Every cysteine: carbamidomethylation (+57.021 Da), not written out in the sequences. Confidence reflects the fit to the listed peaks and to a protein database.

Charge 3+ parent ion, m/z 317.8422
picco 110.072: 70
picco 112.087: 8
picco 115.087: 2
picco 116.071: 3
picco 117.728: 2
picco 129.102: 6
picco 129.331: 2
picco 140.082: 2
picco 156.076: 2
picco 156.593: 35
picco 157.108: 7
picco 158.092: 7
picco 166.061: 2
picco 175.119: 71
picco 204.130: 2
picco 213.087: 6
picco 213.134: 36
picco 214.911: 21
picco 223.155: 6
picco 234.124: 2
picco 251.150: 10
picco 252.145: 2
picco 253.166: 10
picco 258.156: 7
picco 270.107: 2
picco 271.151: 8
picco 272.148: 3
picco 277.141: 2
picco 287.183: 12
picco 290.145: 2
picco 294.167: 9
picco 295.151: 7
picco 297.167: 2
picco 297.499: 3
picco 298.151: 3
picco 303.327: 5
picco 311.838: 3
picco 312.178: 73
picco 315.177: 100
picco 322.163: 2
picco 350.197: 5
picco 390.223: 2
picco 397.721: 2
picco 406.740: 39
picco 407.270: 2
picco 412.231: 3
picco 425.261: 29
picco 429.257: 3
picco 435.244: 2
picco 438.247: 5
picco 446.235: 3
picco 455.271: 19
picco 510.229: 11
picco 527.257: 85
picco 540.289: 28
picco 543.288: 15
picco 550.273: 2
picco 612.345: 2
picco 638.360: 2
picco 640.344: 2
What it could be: {"RTGPDLHR": "99%"}
Modifications: none | Elemental formula: C39H66N16O12 | Calculated monoisotopic mass: 950.5046 Da | Precursor error: +0.2 ppm | Explained intensity: 77% | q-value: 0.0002 | Residues the ladder does not order: R1-T2
Peak identities:
picco 110.072: 70 = imm(H)
picco 112.087: 8 = imm(R-NH3)
picco 115.087: 2 = none
picco 116.071: 3 = none
picco 117.728: 2 = none
picco 129.102: 6 = none
picco 129.331: 2 = none
picco 140.082: 2 = none
picco 156.076: 2 = none
picco 156.593: 35 = y(2)++
picco 157.108: 7 = y(1)-H2O+
picco 158.092: 7 = b(3)++
picco 166.061: 2 = none
picco 175.119: 71 = y(1)+
picco 204.130: 2 = none
picco 213.087: 6 = int. PD
picco 213.134: 36 = y(3)++
picco 214.911: 21 = none
picco 223.155: 6 = int. LH-CO
picco 234.124: 2 = none
picco 251.150: 10 = int. LH
picco 252.145: 2 = none
picco 253.166: 10 = none
picco 258.156: 7 = b(2)+
picco 270.107: 2 = int. GPD
picco 271.151: 8 = none
picco 272.148: 3 = none
picco 277.141: 2 = none
picco 287.183: 12 = a(3)+
picco 290.145: 2 = none
picco 294.167: 9 = y(2)-H2O+
picco 295.151: 7 = y(2)-NH3+
picco 297.167: 2 = b(3)-H2O+
picco 297.499: 3 = none
picco 298.151: 3 = b(3)-NH3+
picco 303.327: 5 = none
picco 311.838: 3 = precursor-H2O+++
picco 312.178: 73 = y(2)+
picco 315.177: 100 = b(3)+
picco 322.163: 2 = none
picco 350.197: 5 = none
picco 390.223: 2 = none
picco 397.721: 2 = none
picco 406.740: 39 = none
picco 407.270: 2 = none
picco 412.231: 3 = b(4)+
picco 425.261: 29 = y(3)+
picco 429.257: 3 = none
picco 435.244: 2 = none
picco 438.247: 5 = none
picco 446.235: 3 = none
picco 455.271: 19 = none
picco 510.229: 11 = b(5)-NH3+
picco 527.257: 85 = b(5)+
picco 540.289: 28 = y(4)+
picco 543.288: 15 = none
picco 550.273: 2 = none
picco 612.345: 2 = a(6)+
picco 638.360: 2 = none
picco 640.344: 2 = b(6)+

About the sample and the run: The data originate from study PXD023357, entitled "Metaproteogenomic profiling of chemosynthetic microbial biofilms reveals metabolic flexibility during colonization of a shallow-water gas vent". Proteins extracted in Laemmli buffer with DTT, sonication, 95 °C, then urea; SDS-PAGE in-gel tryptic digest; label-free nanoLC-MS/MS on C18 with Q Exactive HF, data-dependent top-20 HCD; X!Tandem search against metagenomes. Sample conditions: organism: microbial mat metagenome (Epsilon- and Gammaproteobacteria); material: filamentous microbial biofilm; setting: shallow-water marine gas vent, about 3 m depth; extract: total protein, Laemmli buffer and urea, in-gel trypsin digest; method: label-free nanoLC-MS/MS, C18, Q Exactive HF, data-dependent acquisition. Protein cleavage by trypsin.